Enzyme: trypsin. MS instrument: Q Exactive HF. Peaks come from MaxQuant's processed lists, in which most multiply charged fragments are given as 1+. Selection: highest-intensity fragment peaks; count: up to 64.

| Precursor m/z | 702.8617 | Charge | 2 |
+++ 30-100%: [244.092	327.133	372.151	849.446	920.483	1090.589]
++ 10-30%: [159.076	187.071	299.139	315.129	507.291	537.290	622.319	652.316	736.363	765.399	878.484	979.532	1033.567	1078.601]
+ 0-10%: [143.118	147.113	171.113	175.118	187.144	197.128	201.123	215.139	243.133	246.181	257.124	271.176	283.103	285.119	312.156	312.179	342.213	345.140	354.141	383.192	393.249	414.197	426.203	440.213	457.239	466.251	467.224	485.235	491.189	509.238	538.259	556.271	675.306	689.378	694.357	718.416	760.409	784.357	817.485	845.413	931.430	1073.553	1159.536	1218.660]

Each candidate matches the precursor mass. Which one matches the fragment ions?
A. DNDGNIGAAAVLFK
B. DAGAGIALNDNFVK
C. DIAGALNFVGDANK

Choice B (DAGAGIALNDNFVK). Matched b and y ions per candidate: 1 for A, 17 for B and 1 for C.

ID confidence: 0.99
Explained peaks: int(GI-CO) at 143.118 | y1 at 147.113 | a2 at 159.076 | int(GI) at 171.113 | b2 at 187.071 | b3 at 244.092 | y2 at 246.181 | int(AGAG) at 257.124 | b4 at 315.129 | b5-H2O at 354.141 | b5 at 372.151 | y3 at 393.249 | int(ALND) at 414.197 | a6 at 457.239 | b6-H2O at 467.224 | b6 at 485.235 | int(NDNF) at 491.189 | y4 at 507.291 | y10-NH3^2 at 537.290 | b7-H2O at 538.259 | b7 at 556.271 | y5 at 622.319 | y6 at 736.363 | y7 at 849.446 | y8 at 920.483 | y9 at 1033.567 | y10-NH3 at 1073.553 | y10 at 1090.589 | b12 at 1159.536